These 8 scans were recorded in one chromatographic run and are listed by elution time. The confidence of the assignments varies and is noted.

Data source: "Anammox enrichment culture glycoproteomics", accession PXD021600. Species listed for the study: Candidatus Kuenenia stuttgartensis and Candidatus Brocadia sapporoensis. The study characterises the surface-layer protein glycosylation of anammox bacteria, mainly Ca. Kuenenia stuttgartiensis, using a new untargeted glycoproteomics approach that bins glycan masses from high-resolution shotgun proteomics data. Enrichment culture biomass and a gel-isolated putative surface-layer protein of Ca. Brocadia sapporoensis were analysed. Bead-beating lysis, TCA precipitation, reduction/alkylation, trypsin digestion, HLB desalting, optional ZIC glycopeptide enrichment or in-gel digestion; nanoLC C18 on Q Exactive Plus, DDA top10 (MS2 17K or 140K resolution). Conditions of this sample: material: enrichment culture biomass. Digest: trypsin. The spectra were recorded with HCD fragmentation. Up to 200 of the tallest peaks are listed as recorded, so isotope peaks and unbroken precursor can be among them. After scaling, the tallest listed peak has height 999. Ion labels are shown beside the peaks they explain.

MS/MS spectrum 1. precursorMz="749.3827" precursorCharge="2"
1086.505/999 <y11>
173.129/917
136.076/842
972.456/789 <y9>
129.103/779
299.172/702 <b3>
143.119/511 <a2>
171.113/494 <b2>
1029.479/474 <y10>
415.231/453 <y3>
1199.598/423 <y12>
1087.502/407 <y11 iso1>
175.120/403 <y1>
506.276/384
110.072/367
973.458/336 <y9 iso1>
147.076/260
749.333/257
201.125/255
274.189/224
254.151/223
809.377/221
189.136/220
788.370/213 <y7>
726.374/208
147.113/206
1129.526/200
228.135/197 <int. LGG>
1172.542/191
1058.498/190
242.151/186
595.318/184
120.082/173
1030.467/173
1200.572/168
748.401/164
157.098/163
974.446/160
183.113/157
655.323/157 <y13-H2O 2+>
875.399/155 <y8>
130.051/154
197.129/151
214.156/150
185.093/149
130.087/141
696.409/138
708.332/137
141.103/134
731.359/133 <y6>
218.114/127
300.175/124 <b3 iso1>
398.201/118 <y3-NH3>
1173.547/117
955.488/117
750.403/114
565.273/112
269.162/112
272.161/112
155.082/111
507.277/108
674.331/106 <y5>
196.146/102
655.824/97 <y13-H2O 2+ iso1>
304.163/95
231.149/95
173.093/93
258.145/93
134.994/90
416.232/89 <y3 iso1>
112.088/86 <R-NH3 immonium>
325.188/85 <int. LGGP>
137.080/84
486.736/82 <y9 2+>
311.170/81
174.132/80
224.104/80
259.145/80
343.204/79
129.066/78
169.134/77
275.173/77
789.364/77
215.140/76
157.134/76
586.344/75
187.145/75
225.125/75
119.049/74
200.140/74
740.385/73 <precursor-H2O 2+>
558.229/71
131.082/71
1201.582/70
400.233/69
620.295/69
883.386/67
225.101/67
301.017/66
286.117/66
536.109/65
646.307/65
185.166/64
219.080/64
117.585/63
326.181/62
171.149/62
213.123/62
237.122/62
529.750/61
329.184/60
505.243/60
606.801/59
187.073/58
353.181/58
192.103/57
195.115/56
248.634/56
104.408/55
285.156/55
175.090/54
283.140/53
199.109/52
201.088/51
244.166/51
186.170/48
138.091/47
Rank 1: AVQLGGPSGGC(+57.02)VPE(+14.02)R
Match confidence: moderate
Alternatives: AVQLGGPSGGC(+57.02)VPER(+14.02) [very low]
Protein match: NADP-reducing hydrogenase subunit HndC (nuoF, Q1PW49)

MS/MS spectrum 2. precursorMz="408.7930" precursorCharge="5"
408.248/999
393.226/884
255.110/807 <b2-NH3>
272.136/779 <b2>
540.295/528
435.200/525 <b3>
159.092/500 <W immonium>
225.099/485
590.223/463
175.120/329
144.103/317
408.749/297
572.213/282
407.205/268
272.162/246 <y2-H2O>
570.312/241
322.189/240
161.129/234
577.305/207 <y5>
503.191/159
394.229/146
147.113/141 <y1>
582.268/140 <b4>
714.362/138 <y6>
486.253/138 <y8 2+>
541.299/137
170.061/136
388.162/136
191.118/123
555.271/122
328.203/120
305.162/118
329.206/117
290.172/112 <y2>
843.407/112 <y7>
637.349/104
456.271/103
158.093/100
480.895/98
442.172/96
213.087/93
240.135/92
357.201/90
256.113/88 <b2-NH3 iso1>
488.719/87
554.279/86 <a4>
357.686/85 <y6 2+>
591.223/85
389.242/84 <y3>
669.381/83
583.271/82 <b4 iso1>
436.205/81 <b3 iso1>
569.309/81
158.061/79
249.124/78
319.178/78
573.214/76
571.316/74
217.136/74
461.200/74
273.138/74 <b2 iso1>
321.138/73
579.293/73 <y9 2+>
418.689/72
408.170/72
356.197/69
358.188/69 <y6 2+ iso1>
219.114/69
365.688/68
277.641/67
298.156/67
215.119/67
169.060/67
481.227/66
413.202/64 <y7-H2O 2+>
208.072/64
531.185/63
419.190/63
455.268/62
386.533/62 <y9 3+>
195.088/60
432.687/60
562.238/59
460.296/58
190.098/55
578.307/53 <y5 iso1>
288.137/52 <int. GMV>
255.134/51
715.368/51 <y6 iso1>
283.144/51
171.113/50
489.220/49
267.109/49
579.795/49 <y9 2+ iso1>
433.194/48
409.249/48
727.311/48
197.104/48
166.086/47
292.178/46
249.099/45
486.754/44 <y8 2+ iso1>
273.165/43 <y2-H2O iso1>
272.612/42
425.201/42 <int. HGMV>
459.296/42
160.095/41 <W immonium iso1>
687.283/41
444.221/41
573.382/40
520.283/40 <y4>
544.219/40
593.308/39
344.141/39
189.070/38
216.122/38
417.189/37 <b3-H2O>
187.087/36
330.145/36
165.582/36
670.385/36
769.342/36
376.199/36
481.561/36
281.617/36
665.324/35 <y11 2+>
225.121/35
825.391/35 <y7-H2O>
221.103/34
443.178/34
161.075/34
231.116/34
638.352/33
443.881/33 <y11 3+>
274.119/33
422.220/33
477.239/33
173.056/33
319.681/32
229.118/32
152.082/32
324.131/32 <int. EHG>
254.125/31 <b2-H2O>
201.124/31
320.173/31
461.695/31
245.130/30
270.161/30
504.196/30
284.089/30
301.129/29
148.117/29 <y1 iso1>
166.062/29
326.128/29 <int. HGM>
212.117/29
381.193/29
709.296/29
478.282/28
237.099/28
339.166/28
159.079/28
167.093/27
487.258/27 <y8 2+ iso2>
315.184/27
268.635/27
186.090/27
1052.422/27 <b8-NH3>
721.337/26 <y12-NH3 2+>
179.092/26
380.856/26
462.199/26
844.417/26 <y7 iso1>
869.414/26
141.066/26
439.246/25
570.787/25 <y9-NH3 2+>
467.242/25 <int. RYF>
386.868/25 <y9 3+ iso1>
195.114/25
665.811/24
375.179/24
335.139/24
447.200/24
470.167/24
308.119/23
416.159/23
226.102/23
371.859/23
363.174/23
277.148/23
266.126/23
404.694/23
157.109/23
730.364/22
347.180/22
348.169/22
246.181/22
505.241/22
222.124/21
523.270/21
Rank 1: DRYFEGDWKEHGMVE(+14.02)K
Match confidence: moderate
Alternatives: DRYFEGDWKEHGMVEK(+14.02) [very low]
Protein match: Hydrazine synthase subunit alpha (kuste2861, Q1Q0T2)

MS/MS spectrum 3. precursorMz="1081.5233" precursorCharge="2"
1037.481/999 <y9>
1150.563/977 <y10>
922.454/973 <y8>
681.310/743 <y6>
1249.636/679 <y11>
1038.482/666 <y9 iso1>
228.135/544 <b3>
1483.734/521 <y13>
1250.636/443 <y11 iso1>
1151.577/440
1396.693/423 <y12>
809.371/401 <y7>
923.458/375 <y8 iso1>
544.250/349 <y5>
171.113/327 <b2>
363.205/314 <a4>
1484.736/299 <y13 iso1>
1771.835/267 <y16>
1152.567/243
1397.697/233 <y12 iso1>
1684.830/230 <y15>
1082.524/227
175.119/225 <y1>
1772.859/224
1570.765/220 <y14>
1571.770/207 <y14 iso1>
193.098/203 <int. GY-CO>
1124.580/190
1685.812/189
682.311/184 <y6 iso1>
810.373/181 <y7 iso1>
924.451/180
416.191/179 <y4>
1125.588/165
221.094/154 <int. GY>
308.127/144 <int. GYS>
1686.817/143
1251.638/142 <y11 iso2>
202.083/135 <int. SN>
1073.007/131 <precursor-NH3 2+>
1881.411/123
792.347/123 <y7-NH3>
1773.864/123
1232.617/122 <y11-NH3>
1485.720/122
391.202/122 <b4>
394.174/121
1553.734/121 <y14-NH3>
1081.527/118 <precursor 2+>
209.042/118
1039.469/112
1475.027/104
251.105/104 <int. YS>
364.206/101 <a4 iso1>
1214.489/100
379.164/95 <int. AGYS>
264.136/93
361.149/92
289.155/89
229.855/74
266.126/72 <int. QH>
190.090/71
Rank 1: VAGYSNSSFVIDLQHQD(-18.01)GSR
Match confidence: moderate
Alternatives: VAGYSNSSFVIDLQHQDGS(-18.01)R [very low]
Protein match: S-layer protein (KsCSTR_09970, A0A6G7GLF5)

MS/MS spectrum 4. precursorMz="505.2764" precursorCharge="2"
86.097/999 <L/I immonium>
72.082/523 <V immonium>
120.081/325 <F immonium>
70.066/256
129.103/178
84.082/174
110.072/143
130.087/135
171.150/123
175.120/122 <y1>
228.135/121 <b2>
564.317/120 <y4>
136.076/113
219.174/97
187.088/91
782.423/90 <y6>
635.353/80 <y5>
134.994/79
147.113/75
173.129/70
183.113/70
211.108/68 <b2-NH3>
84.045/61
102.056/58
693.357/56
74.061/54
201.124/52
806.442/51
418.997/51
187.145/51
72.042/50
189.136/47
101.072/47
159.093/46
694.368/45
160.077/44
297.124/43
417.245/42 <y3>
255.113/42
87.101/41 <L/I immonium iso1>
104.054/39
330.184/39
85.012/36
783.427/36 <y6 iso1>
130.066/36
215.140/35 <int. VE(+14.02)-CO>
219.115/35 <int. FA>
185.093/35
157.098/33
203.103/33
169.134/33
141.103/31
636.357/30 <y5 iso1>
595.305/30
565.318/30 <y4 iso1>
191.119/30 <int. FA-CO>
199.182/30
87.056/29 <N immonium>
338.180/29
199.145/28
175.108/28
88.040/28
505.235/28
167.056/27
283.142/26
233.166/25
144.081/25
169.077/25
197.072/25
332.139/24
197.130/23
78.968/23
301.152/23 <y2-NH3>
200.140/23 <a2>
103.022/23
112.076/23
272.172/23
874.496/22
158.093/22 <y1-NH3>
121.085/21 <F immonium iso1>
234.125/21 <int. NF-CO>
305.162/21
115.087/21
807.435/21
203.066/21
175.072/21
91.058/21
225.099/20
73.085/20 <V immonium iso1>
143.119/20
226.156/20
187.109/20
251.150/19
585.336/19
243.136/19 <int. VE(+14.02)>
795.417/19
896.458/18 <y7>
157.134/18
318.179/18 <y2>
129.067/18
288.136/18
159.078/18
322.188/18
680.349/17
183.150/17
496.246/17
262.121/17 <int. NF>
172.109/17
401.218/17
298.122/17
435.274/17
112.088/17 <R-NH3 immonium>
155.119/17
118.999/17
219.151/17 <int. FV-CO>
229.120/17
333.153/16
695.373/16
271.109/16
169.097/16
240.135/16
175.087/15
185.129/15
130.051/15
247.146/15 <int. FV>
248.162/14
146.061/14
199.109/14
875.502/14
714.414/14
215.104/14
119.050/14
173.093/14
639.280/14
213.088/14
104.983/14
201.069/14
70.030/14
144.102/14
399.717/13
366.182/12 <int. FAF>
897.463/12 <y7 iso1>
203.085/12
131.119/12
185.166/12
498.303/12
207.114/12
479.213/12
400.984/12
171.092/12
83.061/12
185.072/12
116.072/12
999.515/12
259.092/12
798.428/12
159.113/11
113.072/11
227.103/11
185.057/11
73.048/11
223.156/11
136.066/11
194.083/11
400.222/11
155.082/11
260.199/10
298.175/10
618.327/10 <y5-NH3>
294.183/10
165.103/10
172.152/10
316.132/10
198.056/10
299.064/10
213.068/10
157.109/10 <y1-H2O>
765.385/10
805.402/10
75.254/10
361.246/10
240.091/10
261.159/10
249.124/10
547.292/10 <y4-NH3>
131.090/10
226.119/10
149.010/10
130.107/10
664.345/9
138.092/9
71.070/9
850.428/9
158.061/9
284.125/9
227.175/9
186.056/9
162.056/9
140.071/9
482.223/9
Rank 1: LNFAFVE(+14.02)R
Match confidence: moderate
Alternatives: LNFAFVER(+14.02) [very low]

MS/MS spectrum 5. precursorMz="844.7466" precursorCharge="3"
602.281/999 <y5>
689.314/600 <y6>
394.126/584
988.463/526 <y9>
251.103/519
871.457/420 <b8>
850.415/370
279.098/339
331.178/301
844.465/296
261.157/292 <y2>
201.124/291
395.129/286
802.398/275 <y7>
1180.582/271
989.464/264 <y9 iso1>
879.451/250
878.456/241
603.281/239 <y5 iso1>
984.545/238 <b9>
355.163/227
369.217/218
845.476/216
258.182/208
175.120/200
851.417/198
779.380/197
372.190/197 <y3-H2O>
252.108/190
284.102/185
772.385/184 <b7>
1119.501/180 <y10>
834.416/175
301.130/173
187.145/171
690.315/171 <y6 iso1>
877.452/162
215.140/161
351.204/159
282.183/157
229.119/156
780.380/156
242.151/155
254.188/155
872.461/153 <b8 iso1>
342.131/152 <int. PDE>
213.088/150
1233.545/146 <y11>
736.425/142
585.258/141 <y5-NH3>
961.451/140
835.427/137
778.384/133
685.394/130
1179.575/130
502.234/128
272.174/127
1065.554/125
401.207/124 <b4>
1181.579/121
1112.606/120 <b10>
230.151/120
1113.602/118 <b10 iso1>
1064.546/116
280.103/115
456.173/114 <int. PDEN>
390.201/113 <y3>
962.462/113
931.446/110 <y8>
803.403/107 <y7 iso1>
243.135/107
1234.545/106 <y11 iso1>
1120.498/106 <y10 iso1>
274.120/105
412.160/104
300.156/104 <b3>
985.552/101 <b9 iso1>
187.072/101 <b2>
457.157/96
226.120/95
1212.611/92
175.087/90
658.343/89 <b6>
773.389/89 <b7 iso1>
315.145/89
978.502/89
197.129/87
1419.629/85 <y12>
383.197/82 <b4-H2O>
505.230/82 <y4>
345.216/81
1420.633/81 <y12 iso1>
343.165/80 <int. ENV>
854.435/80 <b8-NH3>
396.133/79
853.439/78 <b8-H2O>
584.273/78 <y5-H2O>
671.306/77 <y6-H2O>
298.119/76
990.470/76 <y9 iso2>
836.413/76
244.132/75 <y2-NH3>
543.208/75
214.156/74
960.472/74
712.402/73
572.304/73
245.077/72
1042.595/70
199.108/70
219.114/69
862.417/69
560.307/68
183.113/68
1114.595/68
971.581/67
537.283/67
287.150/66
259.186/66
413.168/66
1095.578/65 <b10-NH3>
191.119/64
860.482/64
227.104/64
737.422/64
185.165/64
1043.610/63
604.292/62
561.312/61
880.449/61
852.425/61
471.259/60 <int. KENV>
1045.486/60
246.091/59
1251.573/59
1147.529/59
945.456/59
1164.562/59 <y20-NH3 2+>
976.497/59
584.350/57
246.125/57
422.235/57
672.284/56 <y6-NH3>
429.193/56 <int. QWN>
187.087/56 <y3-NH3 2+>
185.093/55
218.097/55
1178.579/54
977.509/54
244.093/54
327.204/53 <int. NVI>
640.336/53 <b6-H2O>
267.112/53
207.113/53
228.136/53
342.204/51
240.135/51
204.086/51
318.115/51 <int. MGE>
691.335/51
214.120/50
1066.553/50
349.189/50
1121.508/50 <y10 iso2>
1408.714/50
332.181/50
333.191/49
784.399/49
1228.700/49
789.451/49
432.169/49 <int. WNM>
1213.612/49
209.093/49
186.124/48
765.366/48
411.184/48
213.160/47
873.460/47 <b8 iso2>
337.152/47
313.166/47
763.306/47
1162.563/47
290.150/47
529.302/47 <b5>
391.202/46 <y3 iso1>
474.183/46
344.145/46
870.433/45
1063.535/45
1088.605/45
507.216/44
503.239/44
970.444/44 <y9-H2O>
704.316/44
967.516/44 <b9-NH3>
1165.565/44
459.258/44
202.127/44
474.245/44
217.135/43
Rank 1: ADITKENVIQWNMGELSPDENK via the M+1 peak
Match confidence: very high
Alternatives: none close
Mods: none

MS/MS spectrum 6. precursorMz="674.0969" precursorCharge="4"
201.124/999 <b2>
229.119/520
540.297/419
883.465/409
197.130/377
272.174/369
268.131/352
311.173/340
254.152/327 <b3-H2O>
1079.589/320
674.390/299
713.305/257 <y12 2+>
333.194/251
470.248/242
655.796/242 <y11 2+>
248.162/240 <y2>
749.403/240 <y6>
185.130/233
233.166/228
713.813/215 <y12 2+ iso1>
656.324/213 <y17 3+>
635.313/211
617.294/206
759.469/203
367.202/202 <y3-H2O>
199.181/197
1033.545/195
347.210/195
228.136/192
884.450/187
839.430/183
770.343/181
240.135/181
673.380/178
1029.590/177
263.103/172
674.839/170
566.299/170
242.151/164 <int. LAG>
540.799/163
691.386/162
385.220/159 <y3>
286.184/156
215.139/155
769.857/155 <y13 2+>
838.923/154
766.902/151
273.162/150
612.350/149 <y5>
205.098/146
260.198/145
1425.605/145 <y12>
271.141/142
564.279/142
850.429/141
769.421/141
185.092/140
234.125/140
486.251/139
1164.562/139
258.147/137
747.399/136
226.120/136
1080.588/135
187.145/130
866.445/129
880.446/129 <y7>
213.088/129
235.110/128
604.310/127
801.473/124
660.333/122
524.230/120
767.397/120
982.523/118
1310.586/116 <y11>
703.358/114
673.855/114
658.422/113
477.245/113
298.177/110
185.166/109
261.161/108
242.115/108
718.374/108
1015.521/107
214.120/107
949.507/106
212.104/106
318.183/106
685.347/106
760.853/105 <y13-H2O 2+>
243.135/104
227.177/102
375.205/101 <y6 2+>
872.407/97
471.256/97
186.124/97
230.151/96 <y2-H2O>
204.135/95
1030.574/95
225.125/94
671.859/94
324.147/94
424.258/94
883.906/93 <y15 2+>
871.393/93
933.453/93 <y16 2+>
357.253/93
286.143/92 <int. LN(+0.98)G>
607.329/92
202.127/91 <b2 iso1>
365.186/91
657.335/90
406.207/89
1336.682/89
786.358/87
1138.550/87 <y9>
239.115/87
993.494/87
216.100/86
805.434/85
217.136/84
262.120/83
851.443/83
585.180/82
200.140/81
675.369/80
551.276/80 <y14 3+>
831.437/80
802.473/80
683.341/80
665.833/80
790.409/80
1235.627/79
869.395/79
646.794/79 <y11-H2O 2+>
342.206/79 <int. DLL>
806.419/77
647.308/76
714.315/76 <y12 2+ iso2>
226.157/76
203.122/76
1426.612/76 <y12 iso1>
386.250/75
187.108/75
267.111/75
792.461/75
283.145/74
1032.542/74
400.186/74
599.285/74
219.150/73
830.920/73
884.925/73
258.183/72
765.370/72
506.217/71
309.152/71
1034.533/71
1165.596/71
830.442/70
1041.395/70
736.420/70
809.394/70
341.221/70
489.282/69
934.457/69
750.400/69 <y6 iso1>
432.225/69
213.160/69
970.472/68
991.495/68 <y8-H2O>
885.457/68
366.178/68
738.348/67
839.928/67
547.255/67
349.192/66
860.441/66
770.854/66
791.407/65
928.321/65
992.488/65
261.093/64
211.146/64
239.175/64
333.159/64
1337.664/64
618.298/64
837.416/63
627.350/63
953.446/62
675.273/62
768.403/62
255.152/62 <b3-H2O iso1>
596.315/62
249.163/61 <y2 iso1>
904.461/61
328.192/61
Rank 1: VTAILAGTTVDLLN(+0.98)GDEEMHNIHTK
Match confidence: very high
Alternatives: none close
Mods: deamidation on N14; Precursor error: +7.7 ppm; Protein match: Type-1 blue copper-containing cupredoxin (KsCSTR_49510, Q1PVE2)

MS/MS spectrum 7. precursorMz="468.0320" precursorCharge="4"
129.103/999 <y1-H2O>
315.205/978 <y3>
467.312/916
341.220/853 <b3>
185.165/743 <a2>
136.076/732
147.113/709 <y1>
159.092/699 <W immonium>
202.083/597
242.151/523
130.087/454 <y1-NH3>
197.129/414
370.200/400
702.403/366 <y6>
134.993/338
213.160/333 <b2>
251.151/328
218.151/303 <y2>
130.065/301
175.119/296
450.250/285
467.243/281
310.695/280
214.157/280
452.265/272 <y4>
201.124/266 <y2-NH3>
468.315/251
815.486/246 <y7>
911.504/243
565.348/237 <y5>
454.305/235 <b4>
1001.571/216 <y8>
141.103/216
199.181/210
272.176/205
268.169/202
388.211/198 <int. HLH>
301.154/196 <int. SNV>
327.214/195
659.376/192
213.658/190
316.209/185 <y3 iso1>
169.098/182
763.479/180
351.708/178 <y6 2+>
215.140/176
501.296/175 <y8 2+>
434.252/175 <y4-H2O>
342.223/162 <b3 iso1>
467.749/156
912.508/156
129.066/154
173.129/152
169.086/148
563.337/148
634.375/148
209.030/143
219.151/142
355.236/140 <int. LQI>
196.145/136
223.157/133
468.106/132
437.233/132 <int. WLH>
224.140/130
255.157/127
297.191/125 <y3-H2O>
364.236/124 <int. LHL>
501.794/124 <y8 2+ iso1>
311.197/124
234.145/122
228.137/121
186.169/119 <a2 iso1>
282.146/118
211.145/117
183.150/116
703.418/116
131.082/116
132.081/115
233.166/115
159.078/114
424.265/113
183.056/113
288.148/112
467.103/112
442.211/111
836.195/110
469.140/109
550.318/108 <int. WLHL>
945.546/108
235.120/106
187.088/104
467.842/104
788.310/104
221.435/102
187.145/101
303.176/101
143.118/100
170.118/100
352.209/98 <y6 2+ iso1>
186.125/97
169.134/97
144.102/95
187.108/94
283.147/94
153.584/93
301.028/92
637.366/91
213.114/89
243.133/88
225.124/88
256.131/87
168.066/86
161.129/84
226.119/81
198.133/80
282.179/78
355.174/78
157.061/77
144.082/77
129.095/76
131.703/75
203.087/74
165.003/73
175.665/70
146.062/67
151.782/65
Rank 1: VLQIISNVWLHLHPAK via the M+1 peak
Match confidence: very high
Alternatives: none close
Mods: none; Protein match: Putative cytochrome b6 (qcrB, Q1Q5P0)

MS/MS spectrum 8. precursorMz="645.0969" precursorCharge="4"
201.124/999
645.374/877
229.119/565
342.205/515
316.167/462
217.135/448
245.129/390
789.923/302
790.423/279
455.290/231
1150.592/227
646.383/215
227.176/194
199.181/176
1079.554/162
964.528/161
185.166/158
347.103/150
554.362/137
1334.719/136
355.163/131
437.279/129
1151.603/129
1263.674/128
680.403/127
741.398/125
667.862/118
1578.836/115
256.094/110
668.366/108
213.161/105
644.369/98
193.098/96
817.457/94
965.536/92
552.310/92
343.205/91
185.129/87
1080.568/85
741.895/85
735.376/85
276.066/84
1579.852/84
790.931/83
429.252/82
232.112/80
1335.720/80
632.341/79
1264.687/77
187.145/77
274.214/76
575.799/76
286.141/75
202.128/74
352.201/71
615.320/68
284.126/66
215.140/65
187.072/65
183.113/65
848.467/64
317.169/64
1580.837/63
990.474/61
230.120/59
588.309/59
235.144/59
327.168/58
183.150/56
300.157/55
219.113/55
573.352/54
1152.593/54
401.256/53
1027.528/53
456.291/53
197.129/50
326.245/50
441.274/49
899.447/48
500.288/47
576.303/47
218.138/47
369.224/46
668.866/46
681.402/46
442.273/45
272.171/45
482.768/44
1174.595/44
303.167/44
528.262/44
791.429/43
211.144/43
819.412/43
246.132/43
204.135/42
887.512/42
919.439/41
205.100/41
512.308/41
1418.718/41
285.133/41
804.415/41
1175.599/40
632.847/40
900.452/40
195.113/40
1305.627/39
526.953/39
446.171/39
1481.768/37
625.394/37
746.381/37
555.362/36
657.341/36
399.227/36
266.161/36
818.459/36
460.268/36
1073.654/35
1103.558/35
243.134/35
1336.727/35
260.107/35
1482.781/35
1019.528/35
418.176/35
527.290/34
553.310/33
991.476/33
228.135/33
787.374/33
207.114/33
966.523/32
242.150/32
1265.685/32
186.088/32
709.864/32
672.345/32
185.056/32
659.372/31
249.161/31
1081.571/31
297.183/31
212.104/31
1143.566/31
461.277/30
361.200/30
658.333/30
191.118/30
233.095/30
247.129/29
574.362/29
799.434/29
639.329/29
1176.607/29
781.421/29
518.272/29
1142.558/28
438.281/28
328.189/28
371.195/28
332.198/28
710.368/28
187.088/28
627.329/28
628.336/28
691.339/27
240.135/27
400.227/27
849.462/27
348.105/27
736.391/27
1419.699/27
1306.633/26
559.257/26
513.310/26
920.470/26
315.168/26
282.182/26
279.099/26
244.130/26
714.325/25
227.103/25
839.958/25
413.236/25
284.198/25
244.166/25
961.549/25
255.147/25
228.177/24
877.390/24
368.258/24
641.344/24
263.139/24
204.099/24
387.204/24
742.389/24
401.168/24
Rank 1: no peptide assigned